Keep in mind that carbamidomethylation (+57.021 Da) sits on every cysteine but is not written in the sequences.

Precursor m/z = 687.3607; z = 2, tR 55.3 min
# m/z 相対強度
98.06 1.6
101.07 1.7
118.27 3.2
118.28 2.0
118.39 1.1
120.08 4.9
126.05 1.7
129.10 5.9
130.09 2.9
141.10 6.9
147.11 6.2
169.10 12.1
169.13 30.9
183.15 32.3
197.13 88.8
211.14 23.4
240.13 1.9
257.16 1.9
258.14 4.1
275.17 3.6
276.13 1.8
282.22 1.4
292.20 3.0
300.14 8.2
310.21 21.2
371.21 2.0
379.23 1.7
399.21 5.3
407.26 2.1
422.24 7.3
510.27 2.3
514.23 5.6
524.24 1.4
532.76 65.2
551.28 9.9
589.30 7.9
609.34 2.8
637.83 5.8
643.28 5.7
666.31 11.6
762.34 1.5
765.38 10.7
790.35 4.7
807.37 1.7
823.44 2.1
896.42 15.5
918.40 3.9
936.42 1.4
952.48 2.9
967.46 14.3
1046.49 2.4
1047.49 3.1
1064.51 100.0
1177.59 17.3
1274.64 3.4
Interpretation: VPLPAMVDEFQK, confident, 99%
Mods: none; Theoretical neutral mass: 1372.7061 Da; Intensity explained: 95%; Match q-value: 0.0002; Protein's organism: Psylliodes chrysocephalus; Neutral mass: 1372.707 Da; Order taken from the database: none
Annotated peaks:
147.11 y1 +K
275.17 y2 +Q
422.24 y3 +F
551.28 y4 +E
666.31 y5 +D
765.38 y6 +V
896.42 y7 +M
967.46 y8 +A
1064.51 y9 +P
532.76 y9^2
1177.59 y10 +L
589.30 y10^2
1274.64 y11 +P
637.83 y11^2
197.13 b2 +VP
310.21 b3 +L
407.26 b4 +P
609.34 b6 +AM
823.44 b8 +VD
952.48 b9 +E
129.10 y1-H2O
130.09 y1-NH3
257.16 y2-H2O
258.14 y2-NH3
1046.49 y9-H2O
524.24 y9-NH3^2
292.20 b3-H2O
169.13 a2
282.22 a3
141.10 int PA-CO
169.10 int PA
183.15 int PL-CO
211.14 int PL
276.13 int FQ
300.14 int PAM
379.23 int PLPA
399.21 int PAMV
510.27 int PLPAM
514.23 int PAMVD
643.28 int PAMVDE
101.07 Q immonium
120.08 F immonium
1047.49 y9-H2O iso1

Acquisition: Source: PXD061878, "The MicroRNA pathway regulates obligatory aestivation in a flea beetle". Biological source: Psylliodes chrysocephalus. The sample: material: whole body, adult females (pool of 4). The protease here was trypsin. Mass spectrometer Q Exactive, fragmentation HCD.